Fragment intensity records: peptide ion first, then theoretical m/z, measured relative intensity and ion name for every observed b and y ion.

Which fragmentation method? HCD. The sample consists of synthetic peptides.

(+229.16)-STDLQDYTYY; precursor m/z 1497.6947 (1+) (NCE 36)
317.20=11 [b1]
418.25=8 [b2]
533.28=100 [b3]
646.36=19 [b4]
774.42=15 [b5]
889.45=67 [b6]
1052.51=8 [b7]
1153.56=3 [b8]

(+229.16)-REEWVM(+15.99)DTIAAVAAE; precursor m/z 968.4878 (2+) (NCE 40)
148.06=30 [y1]
219.10=21 [y2]
290.13=4 [y3]
386.27=8 [b1]
596.29=100 [b7++]
644.36=15 [b3]
646.81=88 [b8++]
703.35=41 [b9++]
738.87=61 [b10++]
774.39=12 [b11++]
830.44=11 [b4]
929.50=11 [b5]
1076.54=2 [b6]
1191.57=6 [b7]
1292.61=5 [b8]

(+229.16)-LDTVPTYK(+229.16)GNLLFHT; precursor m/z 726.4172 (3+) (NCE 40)
257.12=33 [y2]
343.25=13 [b1]
404.19=5 [y3]
458.28=41 [b2]
559.33=53 [b3]
658.40=65 [b4]
688.91=13 [b8++]
717.42=11 [b9++]
744.40=1 [y6]
774.45=100 [b10++]
801.43=1 [y7]
830.99=56 [b11++]
856.50=6 [b6]
887.53=29 [b12++]
961.06=5 [b13++]
1019.56=4 [b7]

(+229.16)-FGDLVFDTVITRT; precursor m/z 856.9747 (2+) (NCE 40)
276.17=9 [y2]
377.24=19 [b1]
434.26=10 [b2]
490.30=5 [y4]
549.29=100 [b3]
589.37=35 [y5]
662.37=47 [b4]
690.41=67 [y6]
761.44=55 [b5]
797.45=2 [b12++]
805.44=5 [y7]
908.51=11 [b6]
952.51=7 [y8]
1023.53=33 [b7]
1051.58=5 [y9]
1124.58=12 [b8]
1164.66=20 [y10]
1223.65=5 [b9]
1279.69=2 [y11]
1336.73=7 [b10]

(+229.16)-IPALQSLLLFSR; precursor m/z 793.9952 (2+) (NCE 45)
175.12=65 [y1]
262.15=19 [y2]
343.25=100 [b1]
409.22=20 [y3]
440.31=10 [b2]
511.34=50 [b3]
522.30=20 [y4]
574.35=2 [y10++]
624.43=40 [b4]
635.39=19 [y5]
748.47=13 [y6]
752.49=14 [b5]
835.50=22 [y7]
839.52=28 [b6]
952.60=7 [b7]
963.56=15 [y8]
1065.69=3 [b8]
1076.65=11 [y9]
1147.68=13 [y10]
1244.74=69 [y11]
1412.87=3 [b11]

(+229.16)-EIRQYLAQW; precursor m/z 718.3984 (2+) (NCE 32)
205.10=11 [y1]
333.16=8 [y2]
359.21=15 [b1]
378.73=4 [b4++]
460.26=14 [b5++]
472.30=5 [b2]
516.81=19 [b6++]
552.32=32 [b7++]
616.35=100 [b8++]
628.40=9 [b3]
919.52=6 [b5]
964.50=8 [y7]
1032.60=20 [b6]
1077.58=28 [y8]
1103.64=42 [b7]
1231.70=17 [b8]

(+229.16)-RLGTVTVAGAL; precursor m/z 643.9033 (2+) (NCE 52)
132.10=100 [y1]
203.14=33 [y2]
260.16=2 [y3]
378.75=29 [b5++]
386.27=45 [b1]
429.27=64 [b6++]
478.81=15 [b7++]
499.36=4 [b2]
514.33=7 [b8++]
556.38=10 [b3]
657.42=32 [b4]
756.49=23 [b5]
857.54=25 [b6]
956.61=5 [b7]
1027.65=2 [b8]
1084.67=2 [b9]

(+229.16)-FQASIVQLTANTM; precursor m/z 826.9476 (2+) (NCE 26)
251.11=27 [y2]
365.15=27 [y3]
436.19=7 [y4]
537.23=20 [y5]
576.33=7 [b3]
650.32=13 [y6]
663.37=13 [b4]
776.45=80 [b5]
875.52=100 [b6]
1003.58=93 [b7]
1116.66=87 [b8]
1217.71=53 [b9]
1288.75=27 [b10]

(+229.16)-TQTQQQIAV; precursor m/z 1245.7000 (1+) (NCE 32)
331.22=11 [b1]
459.28=28 [b2]
560.32=26 [b3]
688.38=39 [b4]
816.44=56 [b5]
944.50=100 [b6]
1057.58=54 [b7]
1128.62=27 [b8]

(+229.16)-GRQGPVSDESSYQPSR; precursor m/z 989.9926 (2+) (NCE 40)
175.12=60 [y1]
287.19=9 [b1]
359.20=50 [y3]
443.29=46 [b2]
487.26=10 [y4]
513.78=46 [b8++]
571.35=8 [b3]
578.30=11 [b9++]
621.82=16 [b10++]
628.37=6 [b4]
650.33=16 [y5]
665.33=34 [b11++]
737.36=13 [y6]
746.87=17 [b12++]
810.89=26 [b13++]
824.39=51 [y7]
902.94=7 [b15++]
911.53=6 [b7]
953.43=100 [y8]
1026.55=87 [b8]
1068.46=12 [y9]
1155.49=16 [y10]
1408.63=24 [y13]
1492.72=8 [b12]
1536.69=7 [y14]
1620.78=8 [b13]
1804.87=7 [b15]

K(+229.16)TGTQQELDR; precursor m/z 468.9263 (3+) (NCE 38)
175.12=100 [y1]
290.15=35 [y2]
403.23=49 [y3]
459.31=46 [b2]
516.33=60 [b3]
532.27=64 [y4]
617.38=19 [b4]
660.33=66 [y5]
788.39=25 [y6]

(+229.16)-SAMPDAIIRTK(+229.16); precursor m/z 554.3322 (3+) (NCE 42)
317.20=40 [b1]
373.76=4 [y4++]
376.28=69 [y1]
388.24=81 [b2]
430.30=4 [y5++]
465.82=100 [y6++]
477.32=73 [y2]
519.28=98 [b3]
523.33=5 [y7++]
571.86=24 [y8++]
637.38=7 [y9++]
672.90=4 [y10++]
731.36=97 [b5]
746.51=5 [y4]
802.40=47 [b6]
930.63=8 [y6]
1142.71=17 [y8]